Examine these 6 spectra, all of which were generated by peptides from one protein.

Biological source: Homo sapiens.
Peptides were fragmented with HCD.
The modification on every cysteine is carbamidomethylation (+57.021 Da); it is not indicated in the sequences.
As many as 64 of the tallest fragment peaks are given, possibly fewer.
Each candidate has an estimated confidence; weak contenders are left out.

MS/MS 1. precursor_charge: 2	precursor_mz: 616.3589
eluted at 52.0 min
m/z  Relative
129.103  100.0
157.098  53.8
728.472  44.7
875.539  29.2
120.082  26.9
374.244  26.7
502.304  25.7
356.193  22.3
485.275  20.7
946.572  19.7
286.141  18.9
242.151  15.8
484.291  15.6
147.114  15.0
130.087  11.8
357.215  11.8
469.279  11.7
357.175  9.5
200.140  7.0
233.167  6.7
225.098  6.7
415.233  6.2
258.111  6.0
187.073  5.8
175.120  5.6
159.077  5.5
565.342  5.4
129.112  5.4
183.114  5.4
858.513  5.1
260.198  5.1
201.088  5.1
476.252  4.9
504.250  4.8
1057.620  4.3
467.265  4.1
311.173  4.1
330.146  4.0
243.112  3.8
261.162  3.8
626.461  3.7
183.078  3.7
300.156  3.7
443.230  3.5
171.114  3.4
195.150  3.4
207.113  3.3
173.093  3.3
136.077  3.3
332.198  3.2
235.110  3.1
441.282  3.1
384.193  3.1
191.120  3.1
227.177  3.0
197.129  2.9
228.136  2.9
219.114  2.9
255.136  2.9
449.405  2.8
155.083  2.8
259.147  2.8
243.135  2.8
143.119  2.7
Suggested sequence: GVEAFIIQNIK
Probability: 0.99
Fragment ions: 120.082 F immonium, 129.103 a2, 130.087 y1-NH3, 147.114 y1, 157.098 b2, 173.093 internal EA-CO, 183.078 internal EA-H2O, 191.120 internal AF-CO, 200.140 internal NI-CO, 201.088 internal EA, 219.114 internal AF, 227.177 internal II, 228.136 internal NI, 233.167 internal FI-CO, 242.151 internal IQ, 243.112 internal QN, 260.198 y2, 261.162 internal FI, 286.141 b3, 300.156 internal VEA, 332.198 internal AFI, 356.193 internal IQN, 357.175 b4, 357.215 y3-NH3, 374.244 y3, 469.279 internal IIQN, 476.252 a5, 484.291 y4-H2O, 485.275 y4-NH3, 502.304 y4, 504.250 b5, 728.472 y6, 858.513 y7-NH3, 875.539 y7, 946.572 y8, 1057.620 y9-H2O

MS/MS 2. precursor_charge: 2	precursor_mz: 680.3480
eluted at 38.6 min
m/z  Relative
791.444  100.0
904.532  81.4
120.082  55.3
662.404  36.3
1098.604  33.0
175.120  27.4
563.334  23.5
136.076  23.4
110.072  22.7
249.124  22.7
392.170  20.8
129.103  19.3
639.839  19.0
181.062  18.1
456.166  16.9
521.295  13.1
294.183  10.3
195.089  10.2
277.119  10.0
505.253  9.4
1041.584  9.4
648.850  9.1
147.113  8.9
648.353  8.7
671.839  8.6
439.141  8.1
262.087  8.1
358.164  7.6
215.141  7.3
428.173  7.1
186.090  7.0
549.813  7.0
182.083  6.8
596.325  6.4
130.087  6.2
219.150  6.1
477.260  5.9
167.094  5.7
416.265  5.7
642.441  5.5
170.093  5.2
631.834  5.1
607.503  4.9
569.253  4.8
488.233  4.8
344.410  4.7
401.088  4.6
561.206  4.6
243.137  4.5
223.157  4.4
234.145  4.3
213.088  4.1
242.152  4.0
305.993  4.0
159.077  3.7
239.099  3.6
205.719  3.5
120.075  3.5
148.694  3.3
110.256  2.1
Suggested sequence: NM(ox)GHIEVFLQR
Probability: 0.99
Fragment ions: 110.072 H immonium, 120.082 F immonium, 167.094 internal GH-CO, 175.120 y1, 195.089 internal GH, 215.141 internal IE-CO, 242.152 internal LQ, 243.137 internal IE, 262.087 b2, 392.170 b4-CH4SO, 416.265 y3, 428.173 a4, 439.141 b4-NH3, 456.166 b4, 505.253 b5-CH4SO, 521.295 y8(2+), 549.813 y9(2+), 563.334 y4, 569.253 b5, 648.353 prec-CH4SO(2+), 648.850 prec-CH4SO(2+) 13C, 662.404 y5, 671.839 prec-NH3(2+), 791.444 y6, 904.532 y7, 1041.584 y8, 1098.604 y9

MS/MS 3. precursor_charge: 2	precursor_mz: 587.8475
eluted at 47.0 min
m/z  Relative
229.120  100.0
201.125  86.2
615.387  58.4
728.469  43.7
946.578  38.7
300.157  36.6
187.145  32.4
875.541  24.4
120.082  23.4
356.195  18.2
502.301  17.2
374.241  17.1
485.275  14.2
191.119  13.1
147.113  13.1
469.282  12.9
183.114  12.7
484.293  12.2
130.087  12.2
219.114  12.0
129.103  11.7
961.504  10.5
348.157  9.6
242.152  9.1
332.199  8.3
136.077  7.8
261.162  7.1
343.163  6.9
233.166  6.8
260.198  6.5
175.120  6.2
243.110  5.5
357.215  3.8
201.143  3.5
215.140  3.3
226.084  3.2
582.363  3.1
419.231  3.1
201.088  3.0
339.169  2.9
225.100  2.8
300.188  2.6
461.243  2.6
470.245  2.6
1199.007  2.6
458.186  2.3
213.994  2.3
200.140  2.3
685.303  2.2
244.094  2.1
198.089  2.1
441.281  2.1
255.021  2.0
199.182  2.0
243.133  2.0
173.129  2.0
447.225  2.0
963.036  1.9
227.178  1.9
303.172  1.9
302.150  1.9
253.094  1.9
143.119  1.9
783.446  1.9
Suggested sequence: VEAFIIQNIK
Probability: 0.99
Fragment ions: 120.082 F immonium, 129.103 y1-H2O, 130.087 y1-NH3, 147.113 y1, 191.119 internal AF-CO, 199.182 internal II-CO, 201.088 internal EA, 201.125 a2, 219.114 internal AF, 227.178 internal II, 229.120 b2, 233.166 internal FI-CO, 242.152 internal IQ, 243.110 internal QN, 260.198 y2, 261.162 internal FI, 300.157 b3, 332.199 internal AFI, 348.157 internal EAF, 356.195 internal IQN, 357.215 y3-NH3, 374.241 y3, 419.231 a4, 447.225 b4, 461.243 internal EAFI, 469.282 internal IIQN, 484.293 y4-H2O, 485.275 y4-NH3, 502.301 y4, 615.387 y5, 728.469 y6, 783.446 b7-H2O, 875.541 y7, 946.578 y8

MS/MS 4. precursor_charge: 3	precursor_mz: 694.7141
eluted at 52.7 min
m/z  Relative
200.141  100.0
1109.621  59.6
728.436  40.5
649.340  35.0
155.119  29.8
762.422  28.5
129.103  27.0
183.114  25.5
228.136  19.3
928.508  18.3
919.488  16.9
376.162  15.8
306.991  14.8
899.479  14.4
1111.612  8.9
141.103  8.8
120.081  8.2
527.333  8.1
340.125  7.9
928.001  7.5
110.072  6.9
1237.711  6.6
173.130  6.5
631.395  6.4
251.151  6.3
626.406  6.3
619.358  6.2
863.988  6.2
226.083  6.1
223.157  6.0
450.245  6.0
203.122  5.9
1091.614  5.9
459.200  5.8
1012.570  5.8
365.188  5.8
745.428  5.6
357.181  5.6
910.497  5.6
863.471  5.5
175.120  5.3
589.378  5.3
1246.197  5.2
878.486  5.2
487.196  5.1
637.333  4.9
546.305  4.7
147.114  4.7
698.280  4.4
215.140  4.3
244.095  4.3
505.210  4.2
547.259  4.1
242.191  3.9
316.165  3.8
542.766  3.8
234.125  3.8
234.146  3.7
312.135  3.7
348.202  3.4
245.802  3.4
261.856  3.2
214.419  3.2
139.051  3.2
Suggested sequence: NIENNFLKPLHIGLNMSK
Probability: 0.99
Fragment ions: 110.072 H immonium, 120.081 F immonium, 129.103 y1-H2O, 147.114 y1, 200.141 a2, 223.157 internal LH-CO, 226.083 internal EN-H2O, 228.136 b2, 234.146 y2, 244.095 internal EN, 251.151 internal LH, 316.165 y6-H2O(2+), 348.202 internal PLH, 357.181 b3, 365.188 y3, 376.162 internal NNF, 450.245 y8(2+), 505.210 internal ENNF, 546.305 y10-H2O(2+), 619.358 y11(2+), 631.395 internal PLHIGL, 649.340 y6, 762.422 y7, 863.471 y15(2+), 899.479 y8, 919.488 y16-NH3(2+), 928.001 y16(2+), 1012.570 y9, 1091.614 y10-H2O, 1109.621 y10, 1237.711 y11

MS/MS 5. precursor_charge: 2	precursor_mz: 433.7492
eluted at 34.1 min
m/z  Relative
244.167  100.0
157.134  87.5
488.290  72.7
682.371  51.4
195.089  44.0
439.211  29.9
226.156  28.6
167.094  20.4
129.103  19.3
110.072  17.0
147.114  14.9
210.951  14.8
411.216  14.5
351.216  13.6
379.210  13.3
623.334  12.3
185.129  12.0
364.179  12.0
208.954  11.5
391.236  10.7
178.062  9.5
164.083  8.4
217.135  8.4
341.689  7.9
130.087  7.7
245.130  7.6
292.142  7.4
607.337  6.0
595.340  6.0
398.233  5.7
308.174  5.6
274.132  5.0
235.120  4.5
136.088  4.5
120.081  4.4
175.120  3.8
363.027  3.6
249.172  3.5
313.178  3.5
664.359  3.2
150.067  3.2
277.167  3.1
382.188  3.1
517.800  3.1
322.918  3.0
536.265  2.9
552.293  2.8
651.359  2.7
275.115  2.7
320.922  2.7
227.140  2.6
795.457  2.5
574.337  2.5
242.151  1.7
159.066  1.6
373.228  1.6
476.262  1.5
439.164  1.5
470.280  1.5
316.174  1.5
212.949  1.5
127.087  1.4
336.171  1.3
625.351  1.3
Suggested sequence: AIGHPFPK
Probability: 0.99
Fragment ions: 110.072 H immonium, 120.081 F immonium, 129.103 y1-H2O, 130.087 y1-NH3, 147.114 y1, 157.134 a2, 167.094 internal GH-CO, 185.129 b2, 195.089 internal GH, 217.135 internal PF-CO, 226.156 y2-H2O, 227.140 y2-NH3, 235.120 internal HP, 242.151 b3, 244.167 y2, 245.130 internal PF, 292.142 internal GHP, 308.174 internal IGH, 313.178 y5(2+), 341.689 y6(2+), 351.216 a4, 373.228 y3-H2O, 379.210 b4, 382.188 internal HPF, 391.236 y3, 398.233 y7(2+), 439.211 internal GHPF, 470.280 y4-H2O, 476.262 b5, 488.290 y4, 595.340 a6, 623.334 b6, 625.351 y5, 682.371 y6, 795.457 y7

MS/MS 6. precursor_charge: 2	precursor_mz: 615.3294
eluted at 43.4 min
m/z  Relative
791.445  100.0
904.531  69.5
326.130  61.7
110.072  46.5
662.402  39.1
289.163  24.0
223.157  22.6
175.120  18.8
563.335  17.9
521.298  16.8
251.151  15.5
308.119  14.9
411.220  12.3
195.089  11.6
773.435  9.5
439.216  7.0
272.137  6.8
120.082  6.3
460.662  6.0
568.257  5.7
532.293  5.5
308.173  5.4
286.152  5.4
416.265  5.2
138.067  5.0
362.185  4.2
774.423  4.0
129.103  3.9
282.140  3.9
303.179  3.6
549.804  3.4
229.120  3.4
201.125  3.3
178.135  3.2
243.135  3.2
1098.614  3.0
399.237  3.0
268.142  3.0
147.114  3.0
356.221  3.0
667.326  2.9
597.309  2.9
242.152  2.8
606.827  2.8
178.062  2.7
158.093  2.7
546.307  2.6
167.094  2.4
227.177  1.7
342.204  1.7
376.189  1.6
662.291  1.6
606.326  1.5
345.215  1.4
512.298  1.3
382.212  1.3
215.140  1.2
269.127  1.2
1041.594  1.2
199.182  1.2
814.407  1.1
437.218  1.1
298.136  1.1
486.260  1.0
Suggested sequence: MGHIEVFLQR
Probability: 0.99
Fragment ions: 110.072 H immonium, 120.082 F immonium, 158.093 y1-NH3, 167.094 internal GH-CO, 175.120 y1, 195.089 internal GH, 201.125 internal EV-CO, 215.140 internal IE-CO, 223.157 internal HI-CO, 229.120 internal EV, 242.152 internal LQ, 243.135 internal IE, 251.151 internal HI, 286.152 y2-NH3, 298.136 a3, 303.179 y2, 308.119 b3-H2O, 308.173 internal GHI, 326.130 b3, 342.204 internal IEV, 376.189 internal EVF, 399.237 y3-NH3, 411.220 a4, 416.265 y3, 437.218 internal GHIE, 439.216 b4, 512.298 y8-H2O(2+), 521.298 y8(2+), 546.307 y4-NH3, 549.804 y9(2+), 563.335 y4, 568.257 b5, 606.326 prec-H2O(2+), 662.402 y5, 667.326 b6, 773.435 y6-H2O, 774.423 y6-NH3, 791.445 y6, 904.531 y7, 1041.594 y8, 1098.614 y9

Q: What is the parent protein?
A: Glomulin (GLMN, Q92990).

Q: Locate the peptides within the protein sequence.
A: AIGHPFPK (250-257), NMGHIEVFLQR (316-326), MGHIEVFLQR (317-326), GVEAFIIQNIK (415-425), VEAFIIQNIK (416-425), NIENNFLKPLHIGLNMSK (500-517).

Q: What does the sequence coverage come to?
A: The coverage comes to 48 of 594 residues, or 8%.